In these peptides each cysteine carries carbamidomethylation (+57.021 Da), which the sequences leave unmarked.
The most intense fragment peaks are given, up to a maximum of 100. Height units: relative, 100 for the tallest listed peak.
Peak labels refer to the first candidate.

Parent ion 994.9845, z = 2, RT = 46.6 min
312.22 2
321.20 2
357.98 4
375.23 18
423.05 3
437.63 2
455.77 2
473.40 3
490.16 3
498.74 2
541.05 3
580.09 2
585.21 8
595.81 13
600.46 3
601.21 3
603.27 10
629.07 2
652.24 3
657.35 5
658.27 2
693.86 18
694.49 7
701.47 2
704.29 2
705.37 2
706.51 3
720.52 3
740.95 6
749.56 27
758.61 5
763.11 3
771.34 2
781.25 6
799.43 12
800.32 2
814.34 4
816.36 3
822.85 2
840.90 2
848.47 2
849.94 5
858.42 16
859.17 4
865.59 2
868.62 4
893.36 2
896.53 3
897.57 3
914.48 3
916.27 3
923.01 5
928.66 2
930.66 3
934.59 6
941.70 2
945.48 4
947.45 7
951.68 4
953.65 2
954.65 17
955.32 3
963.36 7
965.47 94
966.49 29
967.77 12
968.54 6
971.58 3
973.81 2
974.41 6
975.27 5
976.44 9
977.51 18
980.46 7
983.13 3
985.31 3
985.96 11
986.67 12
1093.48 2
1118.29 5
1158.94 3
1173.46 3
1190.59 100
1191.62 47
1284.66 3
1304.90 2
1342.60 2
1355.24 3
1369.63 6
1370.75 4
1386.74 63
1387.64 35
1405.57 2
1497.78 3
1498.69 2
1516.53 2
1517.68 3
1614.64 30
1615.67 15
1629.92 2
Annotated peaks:
y3 +LSR: 375.23
y4 +D: 490.16
y6 +SQ: 705.37
y8 +PY: 965.47
y10 +PK: 1190.59
y10++: 595.81
y12 +PV: 1386.74
y12++: 693.86
y15++ +AEE: 858.42
y16++ +E: 923.01
b6: 603.27
b8 +PV: 799.43
b9 +P: 896.53
b12 +KPY: 1284.66
b15 +SQD: 1614.64
y8-H2O: 947.45
y13-H2O: 1497.78
y13-H2O++: 749.56
b6-H2O: 585.21
b8-H2O: 781.25
a8: 771.34
precursor-H2O++: 985.96
b8 13C: 800.32
y8 13C: 966.49
y10 13C: 1191.62
y12 13C: 1387.64
b15 13C: 1615.67
Leading candidate: SGEAEEPVPKPYSQDLSR 0.99
Monoisotopic mass: 1987.9487 Da | Error: +2.9 ppm | Intensity explained: 67% | Backbone bonds with an ion: 9 of 17 | Protein match: Protein bassoon (Bsn, O88778) | Organism: Rattus norvegicus | Precursor neutral mass: 1987.954 Da

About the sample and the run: The study's record names Mus musculus and Rattus norvegicus. Sample conditions: material: brain plasma membrane-enriched fraction; extract: solubilised in ComplexioLyte CL-91. The proteins had been digested by trypsin. Fragment masses are of low resolution, good to about 0.5 m/z.